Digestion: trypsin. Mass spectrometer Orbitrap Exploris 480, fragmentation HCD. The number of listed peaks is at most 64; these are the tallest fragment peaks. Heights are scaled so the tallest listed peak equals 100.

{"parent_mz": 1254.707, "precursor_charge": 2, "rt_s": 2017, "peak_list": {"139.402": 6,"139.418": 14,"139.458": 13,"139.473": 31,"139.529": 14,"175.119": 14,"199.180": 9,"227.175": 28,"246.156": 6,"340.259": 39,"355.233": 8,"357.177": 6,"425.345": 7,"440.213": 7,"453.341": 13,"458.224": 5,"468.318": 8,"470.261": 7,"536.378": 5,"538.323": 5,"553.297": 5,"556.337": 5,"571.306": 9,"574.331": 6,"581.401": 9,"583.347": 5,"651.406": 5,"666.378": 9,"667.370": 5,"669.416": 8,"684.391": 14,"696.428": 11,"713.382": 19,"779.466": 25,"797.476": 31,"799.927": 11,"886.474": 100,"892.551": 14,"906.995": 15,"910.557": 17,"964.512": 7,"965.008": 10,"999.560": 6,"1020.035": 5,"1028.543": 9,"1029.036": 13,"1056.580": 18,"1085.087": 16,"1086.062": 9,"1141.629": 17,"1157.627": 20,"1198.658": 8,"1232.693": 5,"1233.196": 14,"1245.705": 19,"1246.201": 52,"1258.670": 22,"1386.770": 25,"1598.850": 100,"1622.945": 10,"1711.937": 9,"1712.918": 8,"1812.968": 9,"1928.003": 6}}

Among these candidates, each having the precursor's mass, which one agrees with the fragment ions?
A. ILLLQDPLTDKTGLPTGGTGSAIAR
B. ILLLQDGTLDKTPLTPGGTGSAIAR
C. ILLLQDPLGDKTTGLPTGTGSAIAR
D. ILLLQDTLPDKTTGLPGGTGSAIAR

Best fit: D
The counts of b and y ions that match are 18 for A, 17 for B, 15 for C and 27 for D.

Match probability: 99%
Peak annotations:
y1 175.119
a2 199.180
b2 227.175
y2 246.156
b3 340.259
int LLQ 355.233
int LQD 357.177
a4 425.345
b4 453.341
int LQDT 458.224
int LLLQ 468.318
int LLQD 470.261
y6 574.331
b5 581.401
b6 696.428
b7-H2O 779.466
b7 797.476
y17++ 799.927
y10 886.474
b8-H2O 892.551
y19++ 906.995
b8 910.557
y20++ 964.512
y20++ iso1 965.008
y11 999.560
y21++ 1028.543
y21++ iso1 1029.036
y12 1056.580
y22++ 1085.087
y23++ 1141.629
y13 1157.627
precursor-H2O++ 1245.705
precursor-NH3++ 1246.201
y14 1258.670
y15 1386.770
y17 1598.850
b15 1622.945
y18 1711.937
y19 1812.968
y20 1928.003